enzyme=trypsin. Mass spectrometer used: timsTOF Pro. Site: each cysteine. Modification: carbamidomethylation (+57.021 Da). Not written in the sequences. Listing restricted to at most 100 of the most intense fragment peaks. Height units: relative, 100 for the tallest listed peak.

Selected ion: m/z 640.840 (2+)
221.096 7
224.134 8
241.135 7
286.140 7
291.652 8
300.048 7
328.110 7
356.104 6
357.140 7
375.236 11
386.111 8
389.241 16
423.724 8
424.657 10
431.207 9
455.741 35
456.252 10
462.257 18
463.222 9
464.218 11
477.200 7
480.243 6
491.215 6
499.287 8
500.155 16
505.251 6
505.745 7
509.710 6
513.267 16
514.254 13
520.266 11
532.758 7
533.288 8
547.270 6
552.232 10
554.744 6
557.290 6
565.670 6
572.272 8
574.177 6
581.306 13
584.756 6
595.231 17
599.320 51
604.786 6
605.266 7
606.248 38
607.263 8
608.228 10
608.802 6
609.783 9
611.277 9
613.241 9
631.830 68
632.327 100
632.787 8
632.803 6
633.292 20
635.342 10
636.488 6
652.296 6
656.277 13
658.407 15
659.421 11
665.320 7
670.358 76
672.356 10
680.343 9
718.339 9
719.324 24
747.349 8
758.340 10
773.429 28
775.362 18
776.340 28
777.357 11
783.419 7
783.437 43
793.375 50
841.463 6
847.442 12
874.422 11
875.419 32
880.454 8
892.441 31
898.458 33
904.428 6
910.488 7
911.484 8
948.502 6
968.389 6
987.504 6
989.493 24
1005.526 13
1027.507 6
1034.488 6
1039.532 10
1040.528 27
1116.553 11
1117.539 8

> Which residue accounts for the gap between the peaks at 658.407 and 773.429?
The peaks are 115.022 apart, matching aspartate (D) with residue mass 115.027.

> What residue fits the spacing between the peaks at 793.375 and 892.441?
The spacing of 99.066 matches valine (V), whose residue mass is 99.068.

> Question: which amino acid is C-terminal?
Lysine, K.

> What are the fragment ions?
224.134: b2-H2O+, 491.215: b4-NH3+, 520.266: y9++, 605.266: b5-H2O+, 606.248: b5-NH3+, 631.830: prec-H2O++, 632.327: prec-NH3++, 658.407: y6+, 718.339: b6-H2O+, 719.324: b6-NH3+, 773.429: y7+, 775.362: b7-H2O+, 776.340: b7-NH3+, 793.375: b7+, 874.422: b8-H2O+, 875.419: b8-NH3+, 892.441: b8+, 910.488: y8+, 911.484: y8+ isotope, 987.504: b9-H2O+, 1005.526: b9+, 1039.532: y9+, 1116.553: b10-H2O+, 1117.539: b10-NH3+

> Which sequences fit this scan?
QLEHDIGVIEK, 99%

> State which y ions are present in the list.
y6, y7, y8 and y9.

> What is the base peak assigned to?
That's prec-NH3++ at m/z 632.327, in other words the whole peptide after loss of ammonia.